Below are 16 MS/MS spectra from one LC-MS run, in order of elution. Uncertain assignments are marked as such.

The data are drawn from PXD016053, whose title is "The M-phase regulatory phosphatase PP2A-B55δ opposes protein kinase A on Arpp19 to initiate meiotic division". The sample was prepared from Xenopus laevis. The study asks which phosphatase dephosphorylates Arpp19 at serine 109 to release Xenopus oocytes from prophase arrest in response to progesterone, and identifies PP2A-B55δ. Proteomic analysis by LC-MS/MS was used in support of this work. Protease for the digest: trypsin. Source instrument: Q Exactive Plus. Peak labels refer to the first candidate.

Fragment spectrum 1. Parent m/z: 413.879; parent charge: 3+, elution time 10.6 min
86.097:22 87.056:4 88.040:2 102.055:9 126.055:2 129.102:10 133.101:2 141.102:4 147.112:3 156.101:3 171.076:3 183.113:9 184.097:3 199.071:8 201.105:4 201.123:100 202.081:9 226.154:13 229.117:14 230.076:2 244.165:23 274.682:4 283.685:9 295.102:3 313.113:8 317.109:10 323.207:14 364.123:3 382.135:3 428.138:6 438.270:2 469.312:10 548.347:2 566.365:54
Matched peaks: 147.112 y(1)+, 244.165 y(2)+, 469.312 y(4)+, 566.365 y(5)+, 283.685 y(5)++, 229.117 b(2)+, 129.102 y(1)-H2O+, 226.154 y(2)-H2O+, 88.040 a(1)+, 201.123 a(2)+, 202.081 int. SN, 230.076 int. ND, 317.109 int. SND, 323.207 int. PPK, 86.097 imm(L/I), 87.056 imm(N), 102.055 imm(E)
Best match: DLESNDPPKPK, 99%
Chemical formula: C53H86N14O20

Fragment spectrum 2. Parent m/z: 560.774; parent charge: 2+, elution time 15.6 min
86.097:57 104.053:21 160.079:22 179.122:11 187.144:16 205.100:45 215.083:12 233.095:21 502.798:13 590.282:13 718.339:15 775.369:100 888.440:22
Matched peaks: 590.282 y(5)+, 718.339 y(6)+, 775.369 y(7)+, 888.440 y(8)+, 233.095 b(2)+, 215.083 b(2)-H2O+, 205.100 a(2)+, 86.097 imm(L/I), 104.053 imm(M)
Best match: MTIGQQEGTR, 90%
Chemical formula: C44H77N15O17S

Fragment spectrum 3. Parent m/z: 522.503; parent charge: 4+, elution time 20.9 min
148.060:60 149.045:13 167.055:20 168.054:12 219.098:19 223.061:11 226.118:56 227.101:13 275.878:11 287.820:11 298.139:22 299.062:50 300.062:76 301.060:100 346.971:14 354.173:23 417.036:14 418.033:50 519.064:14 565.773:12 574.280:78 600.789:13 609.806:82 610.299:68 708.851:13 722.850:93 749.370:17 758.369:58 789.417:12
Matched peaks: 148.060 y(1)+, 219.098 y(2)+, 574.280 b(11)++, 609.806 b(12)++, 722.850 b(14)++, 758.369 b(15)++, 298.139 b(3)-NH3+, 565.773 b(11)-NH3++, 749.370 b(15)-H2O++, 226.118 int. QP, 227.101 int. PE
Best match: KGEDHGRQPAAAPEAPQQAE, 90%
Chemical formula: C86H135N29O32

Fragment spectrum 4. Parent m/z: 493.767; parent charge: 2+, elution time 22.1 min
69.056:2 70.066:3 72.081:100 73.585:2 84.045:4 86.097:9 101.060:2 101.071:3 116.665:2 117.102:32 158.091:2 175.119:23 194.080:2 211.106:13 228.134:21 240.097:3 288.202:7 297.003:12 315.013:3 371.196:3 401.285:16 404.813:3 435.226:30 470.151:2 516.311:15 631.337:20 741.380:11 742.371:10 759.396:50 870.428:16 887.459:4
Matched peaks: 175.119 y(1)+, 288.202 y(2)+, 401.285 y(3)+, 516.311 y(4)+, 631.337 y(5)+, 759.396 y(6)+, 887.459 y(7)+, 228.134 b(2)+, 158.091 y(1)-NH3+, 741.380 y(6)-H2O+, 742.371 y(6)-NH3+, 371.196 y(6)-H2O++, 870.428 y(7)-NH3+, 435.226 y(7)-H2O++, 211.106 b(2)-NH3+, 72.081 imm(V), 84.045 imm(Q-NH3), 86.097 imm(L/I), 101.071 imm(Q)
Best match: VQQDDLIR, 99%
Chemical formula: C41H71N13O15
Organism: Xenopus laevis

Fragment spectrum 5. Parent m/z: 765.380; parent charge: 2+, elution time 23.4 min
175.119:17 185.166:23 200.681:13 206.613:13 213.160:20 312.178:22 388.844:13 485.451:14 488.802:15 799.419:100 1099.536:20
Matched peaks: 175.119 y(1)+, 312.178 y(2)+, 799.419 y(6)+, 1099.536 y(9)+, 213.160 b(2)+, 185.166 a(2)+
Best match: VLAM[+15.9949]ANDPNYLHR, 70% or VLAMSNDPNYLHR, 15%
Different peptides fit this precursor.

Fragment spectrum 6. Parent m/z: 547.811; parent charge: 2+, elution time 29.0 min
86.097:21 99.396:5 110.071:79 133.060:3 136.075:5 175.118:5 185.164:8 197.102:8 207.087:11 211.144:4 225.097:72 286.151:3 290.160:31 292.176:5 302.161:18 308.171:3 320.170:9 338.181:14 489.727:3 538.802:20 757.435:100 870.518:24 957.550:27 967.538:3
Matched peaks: 175.118 y(1)+, 757.435 y(7)+, 870.518 y(8)+, 957.550 y(9)+, 225.097 b(2)+, 338.181 b(3)+, 286.151 y(3)-NH3+, 207.087 b(2)-H2O+, 320.170 b(3)-H2O+, 197.102 a(2)+, 538.802 p-H2O++, 211.144 int. IP, 86.097 imm(L/I), 110.071 imm(H)
Best match: HSIPIIMAGR, 90%
Chemical formula: C48H83N15O12S

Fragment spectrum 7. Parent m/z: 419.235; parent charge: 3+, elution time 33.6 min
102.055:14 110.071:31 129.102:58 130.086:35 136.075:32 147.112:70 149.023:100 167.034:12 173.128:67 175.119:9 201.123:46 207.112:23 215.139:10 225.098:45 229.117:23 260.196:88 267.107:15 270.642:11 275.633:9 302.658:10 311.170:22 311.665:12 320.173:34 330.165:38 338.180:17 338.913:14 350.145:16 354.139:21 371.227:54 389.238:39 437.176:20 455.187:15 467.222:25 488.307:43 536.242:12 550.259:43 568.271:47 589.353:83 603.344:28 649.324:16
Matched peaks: 147.112 y(1)+, 260.196 y(2)+, 389.238 y(3)+, 488.307 y(4)+, 589.353 y(5)+, 201.123 b(2)+, 338.180 b(3)+, 467.222 b(4)+, 568.271 b(5)+, 129.102 y(1)-H2O+, 130.086 y(1)-NH3+, 371.227 y(3)-H2O+, 320.173 b(3)-H2O+, 550.259 b(5)-H2O+, 275.633 b(5)-H2O++, 649.324 b(6)-H2O+, 173.128 a(2)+, 225.098 int. SH, 229.117 int. VE, 267.107 int. HE, 330.165 int. ETV, 354.139 int. SHE, 455.187 int. SHET, 102.055 imm(E), 110.071 imm(H)
Best match: LSHETVTVELK, 99%
Chemical formula: C55H94N14O19
Organism: Xenopus laevis

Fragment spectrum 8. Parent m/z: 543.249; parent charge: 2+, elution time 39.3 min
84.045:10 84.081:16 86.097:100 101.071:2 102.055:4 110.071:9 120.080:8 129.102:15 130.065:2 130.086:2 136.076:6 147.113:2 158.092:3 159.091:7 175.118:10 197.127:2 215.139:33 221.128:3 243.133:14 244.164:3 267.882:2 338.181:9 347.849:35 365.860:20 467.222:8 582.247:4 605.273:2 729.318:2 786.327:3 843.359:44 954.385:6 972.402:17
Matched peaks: 175.118 y(1)+, 338.181 y(2)+, 467.222 y(3)+, 582.247 y(4)+, 729.318 y(5)+, 843.359 y(7)+, 972.402 y(8)+, 243.133 b(2)+, 158.092 y(1)-NH3+, 954.385 y(8)-H2O+, 215.139 a(2)+, 84.045 imm(E-H2O), 86.097 imm(L/I), 102.055 imm(E), 120.080 imm(F), 136.076 imm(Y)
Best match: IEGGFDEYR, 99%
Chemical formula: C48H68N12O17

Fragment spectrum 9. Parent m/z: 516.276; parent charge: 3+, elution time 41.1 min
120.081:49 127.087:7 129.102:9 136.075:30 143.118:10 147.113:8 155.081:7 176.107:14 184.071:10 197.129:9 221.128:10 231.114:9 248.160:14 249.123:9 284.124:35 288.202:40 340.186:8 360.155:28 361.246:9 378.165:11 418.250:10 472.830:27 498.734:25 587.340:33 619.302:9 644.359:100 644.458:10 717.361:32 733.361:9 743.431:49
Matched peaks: 147.113 y(1)+, 248.160 y(2)+, 361.246 y(3)+, 587.340 y(5)+, 644.359 y(6)+, 743.431 y(7)+, 249.123 b(2)+, 378.165 b(3)+, 619.302 b(5)+, 733.361 b(6)+, 129.102 y(1)-H2O+, 231.114 b(2)-H2O+, 360.155 b(3)-H2O+, 221.128 a(2)+, 127.087 int. GP-CO, 155.081 int. GP, 284.124 int. GPE, 340.186 int. PEI, 120.081 imm(F)
Best match: FTELQNAVGPEITK, 99%
Chemical formula: C69H111N17O23
Organism: Xenopus laevis

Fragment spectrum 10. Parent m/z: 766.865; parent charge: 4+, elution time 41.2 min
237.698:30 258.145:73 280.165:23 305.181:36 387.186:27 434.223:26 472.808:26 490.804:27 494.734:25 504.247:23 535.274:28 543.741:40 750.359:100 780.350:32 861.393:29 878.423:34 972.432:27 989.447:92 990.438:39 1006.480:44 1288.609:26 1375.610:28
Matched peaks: 305.181 y(3)+, 434.223 y(4)+, 535.274 y(5)+, 750.359 y(7)+, 878.423 y(8)+, 1006.480 y(9)+, 258.145 b(3)+, 387.186 b(4)+, 1375.610 b(13)+, 861.393 y(8)-NH3+, 989.447 y(9)-NH3+, 494.734 y(9)-H2O++, 1288.609 y(12)-NH3+
Best match: SVAEPENPDHVAEPVTSEGLQQSQTETGK, 90%
Chemical formula: C127H202N36O52
Organism: Xenopus laevis

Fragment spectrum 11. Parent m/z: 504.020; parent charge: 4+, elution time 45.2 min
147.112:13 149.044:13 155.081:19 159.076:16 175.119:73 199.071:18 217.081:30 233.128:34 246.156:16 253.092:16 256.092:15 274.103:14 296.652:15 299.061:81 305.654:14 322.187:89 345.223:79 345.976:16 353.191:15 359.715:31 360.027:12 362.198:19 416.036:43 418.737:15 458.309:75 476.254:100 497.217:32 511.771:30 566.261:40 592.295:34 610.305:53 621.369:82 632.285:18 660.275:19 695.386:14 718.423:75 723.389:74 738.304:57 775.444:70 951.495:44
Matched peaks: 175.119 y(1)+, 246.156 y(2)+, 345.223 y(3)+, 458.309 y(4)+, 621.369 y(5)+, 718.423 y(6)+, 359.715 y(6)++, 775.444 y(7)+, 610.305 b(6)+, 305.654 b(6)++, 723.389 b(7)+, 362.198 b(7)++, 418.737 b(8)++, 951.495 b(9)+, 476.254 b(9)++, 511.771 b(10)++, 592.295 b(6)-H2O+, 296.652 b(6)-H2O++, 353.191 b(7)-H2O++, 155.081 int. GP, 159.076 int. AS, 199.071 int. SE-H2O, 217.081 int. SE, 256.092 int. DAS-H2O, 274.103 int. DAS
Best match: RHGATSLLDASEGPYLVAR, 99%
Chemical formula: C87H141N27O28

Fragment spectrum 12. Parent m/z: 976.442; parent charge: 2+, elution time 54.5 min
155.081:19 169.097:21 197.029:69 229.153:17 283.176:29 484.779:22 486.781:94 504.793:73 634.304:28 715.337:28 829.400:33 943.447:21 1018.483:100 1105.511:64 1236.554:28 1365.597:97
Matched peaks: 634.304 y(5)+, 1018.483 y(8)+, 1105.511 y(9)+, 1236.554 y(10)+, 1365.597 y(11)+, 155.081 int. GP
Best match: FEGPGVEMSPWTTEEQK, 90%
Chemical formula: C86H126N20O30S

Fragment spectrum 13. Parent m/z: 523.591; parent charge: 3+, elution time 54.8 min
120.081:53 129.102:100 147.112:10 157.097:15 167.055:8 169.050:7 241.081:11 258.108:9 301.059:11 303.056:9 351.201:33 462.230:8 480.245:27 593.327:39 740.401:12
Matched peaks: 147.112 y(1)+, 351.201 y(3)+, 480.245 y(4)+, 593.327 y(5)+, 740.401 y(6)+, 157.097 b(2)+, 462.230 y(4)-H2O+, 129.102 a(2)+, 258.108 int. EQ, 120.081 imm(F)
Best match: GVEEQTNAFLEGFK, 90%
Chemical formula: C70H105N17O24
Organism: Xenopus laevis

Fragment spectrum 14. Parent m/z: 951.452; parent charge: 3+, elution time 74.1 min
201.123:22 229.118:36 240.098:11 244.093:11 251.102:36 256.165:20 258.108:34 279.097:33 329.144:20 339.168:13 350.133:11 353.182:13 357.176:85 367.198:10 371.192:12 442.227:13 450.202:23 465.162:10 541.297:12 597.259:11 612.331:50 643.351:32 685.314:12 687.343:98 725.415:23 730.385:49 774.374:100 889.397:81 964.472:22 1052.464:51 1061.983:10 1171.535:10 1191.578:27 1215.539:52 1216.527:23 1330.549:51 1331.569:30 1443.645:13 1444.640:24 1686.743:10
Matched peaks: 687.343 y(6)+, 774.374 y(7)+, 889.397 y(8)+, 1052.464 y(9)+, 1215.539 y(10)+, 1330.549 y(11)+, 1443.645 y(12)+, 1686.743 y(14)+, 229.118 b(2)+, 357.176 b(3)+, 541.297 b(5)+, 612.331 b(6)+, 725.415 b(7)+, 339.168 b(3)-H2O+, 201.123 a(2)+, 240.098 int. EQ-H2O, 244.093 int. NE, 251.102 int. DY-CO, 256.165 int. IAA, 258.108 int. EQ, 279.097 int. DY, 329.144 int. AQE, 353.182 int. EQI-H2O, 371.192 int. EQI, 442.227 int. EQIA
Best match: VEQIAAIAQELNELDYYDSPSVNDR, 90%
Chemical formula: C123H190N32O46

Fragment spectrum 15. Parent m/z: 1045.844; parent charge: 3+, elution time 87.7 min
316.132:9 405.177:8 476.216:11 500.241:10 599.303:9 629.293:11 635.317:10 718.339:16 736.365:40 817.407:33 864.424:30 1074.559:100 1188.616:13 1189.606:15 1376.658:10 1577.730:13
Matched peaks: 635.317 y(5)+, 736.365 y(6)+, 864.424 y(7)+, 1074.559 y(9)+, 1376.658 y(12)+, 1577.730 y(14)+, 405.177 b(4)+, 476.216 b(5)+, 718.339 b(7)+, 817.407 b(8)+, 316.132 int. PMS, 629.293 int. PMSLAE
Best match: AFADALEVIPMSLAENSGMNPIQTMTEVR, 90%
Chemical formula: C134H219N35O45S3
Organism: Xenopus laevis

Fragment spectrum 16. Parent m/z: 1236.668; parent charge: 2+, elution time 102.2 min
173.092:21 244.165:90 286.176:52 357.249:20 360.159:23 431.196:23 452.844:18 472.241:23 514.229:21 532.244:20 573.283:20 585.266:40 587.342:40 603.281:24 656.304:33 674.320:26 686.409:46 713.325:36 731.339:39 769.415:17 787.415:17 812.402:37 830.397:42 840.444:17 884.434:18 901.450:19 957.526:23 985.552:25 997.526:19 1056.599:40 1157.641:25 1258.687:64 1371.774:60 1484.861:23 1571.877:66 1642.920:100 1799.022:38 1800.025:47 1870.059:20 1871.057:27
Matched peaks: 244.165 y(2)+, 357.249 y(3)+, 587.342 y(5)+, 686.409 y(6)+, 985.552 y(9)+, 1056.599 y(10)+, 1157.641 y(11)+, 1258.687 y(12)+, 1371.774 y(13)+, 1484.861 y(14)+, 1571.877 y(15)+, 1642.920 y(16)+, 1799.022 y(18)+, 1870.059 y(19)+, 173.092 b(2)+, 286.176 b(3)+, 532.244 b(5)+, 603.281 b(6)+, 674.320 b(7)+, 731.339 b(8)+, 830.397 b(9)+, 901.450 b(10)+, 514.229 b(5)-H2O+, 585.266 b(6)-H2O+, 656.304 b(7)-H2O+, 713.325 b(8)-H2O+, 812.402 b(9)-H2O+, 360.159 int. LMD, 431.196 int. ALMD, 1800.025 y(18)+ M+1, 1871.057 y(19)+ M+1
Best match: TALMDAAGVASLLTTAEAVVTEIPK, 99%
Chemical formula: C108H186N26O37S